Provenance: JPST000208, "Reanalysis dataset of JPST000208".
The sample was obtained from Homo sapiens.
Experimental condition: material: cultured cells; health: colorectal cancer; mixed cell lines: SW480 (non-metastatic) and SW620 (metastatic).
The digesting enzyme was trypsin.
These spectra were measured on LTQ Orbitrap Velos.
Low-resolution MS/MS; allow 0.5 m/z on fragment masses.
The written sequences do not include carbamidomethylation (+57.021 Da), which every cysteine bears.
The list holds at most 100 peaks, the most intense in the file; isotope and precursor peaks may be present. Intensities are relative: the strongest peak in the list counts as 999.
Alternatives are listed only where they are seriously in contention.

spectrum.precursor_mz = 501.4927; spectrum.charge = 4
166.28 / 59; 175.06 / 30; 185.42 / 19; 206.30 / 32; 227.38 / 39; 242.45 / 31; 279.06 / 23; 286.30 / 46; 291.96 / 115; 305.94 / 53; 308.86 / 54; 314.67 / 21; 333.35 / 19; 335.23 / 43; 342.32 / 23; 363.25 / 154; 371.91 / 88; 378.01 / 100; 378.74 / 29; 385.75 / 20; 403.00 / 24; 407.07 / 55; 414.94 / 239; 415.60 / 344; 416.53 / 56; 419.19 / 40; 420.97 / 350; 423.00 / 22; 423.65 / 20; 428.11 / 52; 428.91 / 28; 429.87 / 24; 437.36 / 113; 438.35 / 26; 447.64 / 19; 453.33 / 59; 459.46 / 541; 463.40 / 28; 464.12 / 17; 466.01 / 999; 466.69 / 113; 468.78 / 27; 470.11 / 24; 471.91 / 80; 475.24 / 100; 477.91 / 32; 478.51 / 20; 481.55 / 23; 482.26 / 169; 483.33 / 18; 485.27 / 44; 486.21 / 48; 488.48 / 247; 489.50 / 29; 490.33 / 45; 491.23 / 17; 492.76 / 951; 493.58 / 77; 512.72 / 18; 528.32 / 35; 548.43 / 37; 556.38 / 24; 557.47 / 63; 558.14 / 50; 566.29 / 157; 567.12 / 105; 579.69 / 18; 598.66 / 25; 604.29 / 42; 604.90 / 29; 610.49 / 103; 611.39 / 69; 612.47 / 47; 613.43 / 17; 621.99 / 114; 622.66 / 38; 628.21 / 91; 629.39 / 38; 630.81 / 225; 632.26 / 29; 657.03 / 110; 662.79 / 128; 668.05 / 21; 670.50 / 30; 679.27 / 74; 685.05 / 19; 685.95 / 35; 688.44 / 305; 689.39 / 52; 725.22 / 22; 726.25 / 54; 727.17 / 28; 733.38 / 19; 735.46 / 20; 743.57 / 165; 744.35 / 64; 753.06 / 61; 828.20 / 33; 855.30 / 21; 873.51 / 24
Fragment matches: 175.06 [y1 +R]; 873.51 [y6]; 378.01 [y8^3 +EE]; 630.81 [y9^2 +E]; 420.97 [y9^3]; 688.44 [y10^2 +D]; 459.46 [y10^3]; 628.21 [b5]; 743.57 [b6 +D]; 621.99 [y9-18^2]; 482.26 [b4-17]; 610.49 [b14^3 or b5-18]; 483.33 [b4-17 13C]; 629.39 [b5 13C]
First choice: QRTLEDEEEQERERR - 0.99
PTMs: none; Formula: C78H131N29O33; Error: -2.3 ppm; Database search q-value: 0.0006; Protein match: Ladinin-1 (LAD1, O00515); Residues: 17-31; Precursor neutral mass: 2001.942 Da; Order not shown by the fragments: Q1-E5, Q10-R14